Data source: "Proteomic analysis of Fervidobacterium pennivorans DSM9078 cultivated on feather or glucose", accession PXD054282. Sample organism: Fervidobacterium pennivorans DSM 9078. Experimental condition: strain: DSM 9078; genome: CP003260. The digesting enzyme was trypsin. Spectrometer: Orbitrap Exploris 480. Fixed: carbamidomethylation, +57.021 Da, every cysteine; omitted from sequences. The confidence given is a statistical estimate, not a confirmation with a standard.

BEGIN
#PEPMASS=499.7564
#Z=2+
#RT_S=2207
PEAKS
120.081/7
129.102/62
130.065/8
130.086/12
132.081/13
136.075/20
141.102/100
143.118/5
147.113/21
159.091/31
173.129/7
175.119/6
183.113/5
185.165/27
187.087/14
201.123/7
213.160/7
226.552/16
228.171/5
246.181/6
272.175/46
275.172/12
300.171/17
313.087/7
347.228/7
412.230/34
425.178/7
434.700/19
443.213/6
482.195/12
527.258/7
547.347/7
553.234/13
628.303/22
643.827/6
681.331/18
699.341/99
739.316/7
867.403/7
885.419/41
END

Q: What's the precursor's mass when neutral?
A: 997.498 Da, from (m/z − 1.00728) × 2.

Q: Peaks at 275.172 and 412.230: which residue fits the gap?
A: The interval measures 137.058 and matches histidine (H), residue mass 137.059.

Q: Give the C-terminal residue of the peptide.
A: It is lysine (K).

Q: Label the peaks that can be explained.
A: 129.102 [y1-H2O+] | 130.086 [y1-NH3+] | 147.113 [y1+] | 159.091 [immonium W] | 201.123 [y2-NH3+] | 272.175 [a2+] | 275.172 [y3+] | 300.171 [b2+] | 412.230 [y4+] | 425.178 [internal ATDH] | 434.700 [y8-NH3++] | 443.213 [y8++] | 527.258 [y5+] | 628.303 [y6+] | 681.331 [y7-H2O+] | 699.341 [y7+] | 867.403 [y8-H2O+] | 885.419 [y8+]

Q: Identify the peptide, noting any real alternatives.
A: {"IWATDHGAK": 0.99}

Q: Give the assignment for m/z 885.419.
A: The ion y8+ accounts for m/z 885.419: the last 8 residues (WATDHGAK), charge 1+.

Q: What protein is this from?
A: Fervidolysin (fls, Q93LQ6), residues 282 to 290 (other genes whose proteins hold it: 4).

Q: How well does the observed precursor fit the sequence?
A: By calculation the m/z is 499.7563, which means an error of +0.1 ppm.

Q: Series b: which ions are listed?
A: b2.